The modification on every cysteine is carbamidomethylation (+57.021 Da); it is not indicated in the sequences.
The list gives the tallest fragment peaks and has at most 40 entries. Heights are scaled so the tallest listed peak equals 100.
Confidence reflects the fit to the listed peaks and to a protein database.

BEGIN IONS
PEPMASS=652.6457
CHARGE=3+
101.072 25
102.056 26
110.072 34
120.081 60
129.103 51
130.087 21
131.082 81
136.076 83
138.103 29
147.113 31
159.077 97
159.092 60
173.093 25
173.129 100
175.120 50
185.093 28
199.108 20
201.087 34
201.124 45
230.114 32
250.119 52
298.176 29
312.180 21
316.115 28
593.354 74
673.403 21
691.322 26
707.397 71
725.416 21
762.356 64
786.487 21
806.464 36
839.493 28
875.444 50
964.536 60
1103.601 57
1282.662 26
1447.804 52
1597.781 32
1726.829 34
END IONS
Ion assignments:
175.120: y1 +R
312.180: y2 +H
593.354: y5 +PLA
707.397: y6 +N
806.464: y7 +V
964.536: y9 +SA
1282.662: y12 +NGF
1597.781: y15 +DAE
1726.829: y16 +E
159.077: b2 +SA
230.114: b3 +A
131.082: a2
173.093: internal-AE-28
201.087: internal-AE
316.115: internal-AED
102.056: imm E
110.072: imm H
120.081: imm F
Top candidate: SAAEDAENGFSAVNPLAHR
Posterior probability: 0.99
Modifications: none
Calculated monoisotopic mass: 1954.9133 Da
Share of listed intensity explained: 47%
Bond coverage: 10 of 18
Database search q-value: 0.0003
Measured neutral mass: 1954.915 Da
Order not fixed by the main ion series: S1-A2, D5-E7, N8-F10, S11-A12, P15-A17

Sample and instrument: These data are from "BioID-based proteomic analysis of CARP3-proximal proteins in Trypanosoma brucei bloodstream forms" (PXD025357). The material is from Trypanosoma brucei. Sample conditions: material: cells; time: bloodstream form. Protease used: trypsin. Spectra were acquired on Q Exactive. Fragment peaks have been charge-reduced to 1+ wherever their charge could be determined.